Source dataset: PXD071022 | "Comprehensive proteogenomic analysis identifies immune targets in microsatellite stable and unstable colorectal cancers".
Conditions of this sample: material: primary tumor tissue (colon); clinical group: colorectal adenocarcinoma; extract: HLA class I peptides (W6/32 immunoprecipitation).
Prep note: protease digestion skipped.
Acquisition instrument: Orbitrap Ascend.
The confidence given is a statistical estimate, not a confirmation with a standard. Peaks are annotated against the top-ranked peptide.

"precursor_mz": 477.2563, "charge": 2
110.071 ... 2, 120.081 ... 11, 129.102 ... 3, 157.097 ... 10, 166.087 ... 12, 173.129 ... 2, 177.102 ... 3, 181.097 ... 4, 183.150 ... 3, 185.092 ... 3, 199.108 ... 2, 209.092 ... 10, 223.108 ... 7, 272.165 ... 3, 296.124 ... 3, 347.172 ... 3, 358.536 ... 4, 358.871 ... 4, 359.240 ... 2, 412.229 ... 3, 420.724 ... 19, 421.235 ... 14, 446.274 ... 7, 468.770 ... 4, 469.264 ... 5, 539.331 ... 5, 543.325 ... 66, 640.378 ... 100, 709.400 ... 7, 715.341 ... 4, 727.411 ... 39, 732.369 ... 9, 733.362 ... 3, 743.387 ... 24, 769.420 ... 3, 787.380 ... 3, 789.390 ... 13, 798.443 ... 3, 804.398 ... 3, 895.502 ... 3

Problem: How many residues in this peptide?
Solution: 9 amino acid residues.

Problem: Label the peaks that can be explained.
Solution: 359.240 (y3 +RAL); 446.274 (y4 +S); 543.325 (y5 +P); 272.165 (y5(2+)); 640.378 (y6 +P); 727.411 (y7 +S); 709.400 (y7-H2O); 209.092 (b2-H2O); 296.124 (b3-H2O); 733.362 (b7-H2O); 804.398 (b8-H2O); 199.108 (a2); 157.097 (int. PS-CO); 185.092 (int. PS); 412.229 (int. PSRA)

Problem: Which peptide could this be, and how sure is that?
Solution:
1. EPSPPSRAL	near certain, 99%